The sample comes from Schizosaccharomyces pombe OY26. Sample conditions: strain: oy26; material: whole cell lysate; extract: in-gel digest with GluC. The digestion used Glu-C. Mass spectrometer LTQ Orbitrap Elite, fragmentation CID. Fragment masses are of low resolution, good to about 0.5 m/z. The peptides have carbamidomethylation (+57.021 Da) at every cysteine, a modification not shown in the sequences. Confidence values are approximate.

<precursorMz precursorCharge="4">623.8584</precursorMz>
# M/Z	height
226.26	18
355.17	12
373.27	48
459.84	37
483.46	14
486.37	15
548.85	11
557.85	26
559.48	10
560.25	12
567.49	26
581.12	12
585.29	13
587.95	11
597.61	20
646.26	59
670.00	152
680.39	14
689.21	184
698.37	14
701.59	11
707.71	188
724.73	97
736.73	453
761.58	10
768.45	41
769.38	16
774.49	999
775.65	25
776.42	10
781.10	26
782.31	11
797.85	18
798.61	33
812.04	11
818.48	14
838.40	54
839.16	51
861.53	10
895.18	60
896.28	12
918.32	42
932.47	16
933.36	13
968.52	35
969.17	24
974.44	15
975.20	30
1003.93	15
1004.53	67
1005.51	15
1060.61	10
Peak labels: {"459.84": "y13+++", "567.49": "y5-H2O", "646.26": "y18+++", "670.00": "y19+++ or b20+++", "689.21": "y13++", "707.71": "y20+++ or b21+++", "724.73": "y14++", "736.73": "y21+++", "774.49": "y22+++", "781.10": "y15++", "838.40": "y16++", "895.18": "y17++", "968.52": "y18++"}
Top candidate: TALSLAFLDIAPTSKGHALVIPKE - 99%
Mods: none
Chemical formula: C115H190N28O33
Theoretical neutral mass: 2491.4050 Da
Precursor mass error: -0.2 ppm
Explained intensity: 76%
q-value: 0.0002
Protein match: Adenosine 5'-monophosphoramidase hnt1 (hnt1, O94586)
Location: 21-44
Observed mass: 2491.404 Da